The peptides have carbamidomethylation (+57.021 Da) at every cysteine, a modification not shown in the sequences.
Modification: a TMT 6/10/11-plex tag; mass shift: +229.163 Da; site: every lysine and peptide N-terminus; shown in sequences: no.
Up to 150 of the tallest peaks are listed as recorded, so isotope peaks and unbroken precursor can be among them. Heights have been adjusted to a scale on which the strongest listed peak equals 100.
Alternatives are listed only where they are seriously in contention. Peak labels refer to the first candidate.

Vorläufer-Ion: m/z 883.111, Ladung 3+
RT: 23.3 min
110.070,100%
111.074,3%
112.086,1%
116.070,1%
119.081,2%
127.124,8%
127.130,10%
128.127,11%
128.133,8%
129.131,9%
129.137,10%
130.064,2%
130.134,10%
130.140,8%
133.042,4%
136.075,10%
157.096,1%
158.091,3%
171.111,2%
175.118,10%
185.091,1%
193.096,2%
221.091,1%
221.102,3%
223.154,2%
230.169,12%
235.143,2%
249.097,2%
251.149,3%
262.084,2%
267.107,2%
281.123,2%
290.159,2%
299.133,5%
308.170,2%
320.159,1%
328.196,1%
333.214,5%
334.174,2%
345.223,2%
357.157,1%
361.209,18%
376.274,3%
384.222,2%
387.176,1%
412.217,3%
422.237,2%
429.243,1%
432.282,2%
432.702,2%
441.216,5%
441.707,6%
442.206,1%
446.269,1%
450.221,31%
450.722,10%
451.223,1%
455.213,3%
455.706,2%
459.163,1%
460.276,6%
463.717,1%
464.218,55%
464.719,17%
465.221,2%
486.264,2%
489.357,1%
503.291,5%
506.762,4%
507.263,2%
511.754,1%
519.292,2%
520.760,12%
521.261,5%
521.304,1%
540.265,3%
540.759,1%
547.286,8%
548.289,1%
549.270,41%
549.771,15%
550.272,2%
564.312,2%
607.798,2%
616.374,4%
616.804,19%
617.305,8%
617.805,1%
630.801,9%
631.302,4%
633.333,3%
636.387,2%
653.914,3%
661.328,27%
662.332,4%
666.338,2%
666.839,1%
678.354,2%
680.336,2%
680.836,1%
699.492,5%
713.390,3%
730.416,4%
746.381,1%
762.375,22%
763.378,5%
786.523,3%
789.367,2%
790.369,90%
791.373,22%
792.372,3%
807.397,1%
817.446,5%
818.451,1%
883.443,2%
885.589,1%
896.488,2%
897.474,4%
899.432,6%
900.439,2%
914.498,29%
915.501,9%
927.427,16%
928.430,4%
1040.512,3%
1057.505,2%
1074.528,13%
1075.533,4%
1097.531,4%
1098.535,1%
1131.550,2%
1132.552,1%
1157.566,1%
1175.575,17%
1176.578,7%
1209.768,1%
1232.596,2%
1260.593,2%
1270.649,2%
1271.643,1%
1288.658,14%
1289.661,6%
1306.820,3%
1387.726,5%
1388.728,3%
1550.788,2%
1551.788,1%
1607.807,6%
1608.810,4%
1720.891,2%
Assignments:
| m/z | ion |
|---|---|
| 110.070 | imm(H) |
| 790.369 | b4 |
| 464.218 | b5++ |
| 549.270 | b7++ |
| 914.498 | y9 |
| 661.328 | b3 |
| 791.373 | b4 isotope |
| 762.375 | a4 |
| 361.209 | b1 |
| 1175.575 | y11 |
| 464.719 | b5++ isotope |
| 927.427 | b5 |
| 549.771 | b7++ isotope |
| 1288.658 | y12 |
| 1074.528 | y10 |
| 520.760 | b6++ |
| 230.169 | intact tag |
| 128.127 | tag reporter |
| 127.130 | tag reporter |
| 175.118 | y1 |
| 129.137 | tag reporter |
| 136.075 | imm(Y) |
| 130.134 | tag reporter |
| 129.131 | tag reporter |
| 915.501 | y9 isotope |
| 630.801 | b8++ |
| 130.140 | tag reporter |
| 127.124 | tag reporter |
| 128.133 | tag reporter |
| 547.286 | b2 |
| 1176.578 | y11 isotope |
| 899.432 | a5 |
| 1607.807 | y15 |
| 1289.661 | y12 isotope |
| 503.291 | y5 |
| 521.261 | b6++ isotope |
| 763.378 | a4 isotope |
| 333.214 | a1 |
| 299.133 | int PSN |
| 1387.726 | y13 |
| 817.446 | y8 |
| 928.430 | b5 isotope |
| 631.302 | b8++ isotope |
| 662.332 | b3 isotope |
| 1075.533 | y10 isotope |
| 1608.810 | y15 isotope |
| 1097.531 | b7 |
| 616.374 | y6 |
| 133.042 | imm(C(cam)) |
| 897.474 | y9-NH3 |
| 730.416 | y7 |
| 455.213 | b5-H2O++ |
| 633.333 | a3 |
| 111.074 | imm(H) isotope |
| 1388.728 | y13 isotope |
| 792.372 | b4 2nd isotope |
| 1040.512 | b6 |
| 412.217 | int PSNL |
| 251.149 | int HL |
| 158.091 | y1-NH3 |
| 713.390 | y7-NH3 |
| 540.265 | b7-H2O++ |
| 680.336 | b9++ |
| 896.488 | y9-H2O |
| 455.706 | b5-NH3++ |
| 267.107 | int EH |
| 281.123 | int PSN-H2O |
| 550.272 | b7++ 2nd isotope |
| 900.439 | a5 isotope |
| 1550.788 | y14 |
| 223.154 | int HL-CO |
| 193.096 | int GY-CO |
| 334.174 | int LGY |
| 345.223 | y3 |
| 1232.596 | a8 |
| 249.097 | int EH-H2O |
| 262.084 | int TC |
| 486.264 | y5-NH3 |
| 1260.593 | b8 |
| 465.221 | b5++ 2nd isotope |
| 519.292 | a2 |
| 308.170 | int HLG |
| 1720.891 | y16 |
| 171.111 | int LG |
| 1270.649 | y12-H2O |
| 1057.505 | y10-NH3 |
| 446.269 | y4 |
| 320.159 | int GYV |
| 1098.535 | b7 isotope |
| 1157.566 | y11-H2O |
| 818.451 | y8 isotope |
| 328.196 | y3-NH3 |
| 540.759 | b7-NH3++ |
| 459.163 | int CPSN |
| 221.091 | int GY |
| 680.836 | b9++ isotope |
| 429.243 | y4-NH3 |
| 185.091 | int PS |
| 548.289 | b2 isotope |
| 511.754 | b6-H2O++ |
| 157.096 | int PS-CO |
| 112.086 | imm(R-NH3) |
| 1271.643 | y12-H2O isotope |
| 1551.788 | y14 isotope |
Potential peptides: {"MWNEHLGYVLTCPSNLGTGLR": 0.99}
Modifications: only the fixed ones
Chemical formula: C114[13C]4H184N31[15N]O33S2
Theoretical neutral mass: 2646.3250 Da
Matched intensity: 84%
Termini: one end was not made by the enzyme

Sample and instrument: The peptides come from proteins digested with trypsin. MS/MS fragmentation: HCD.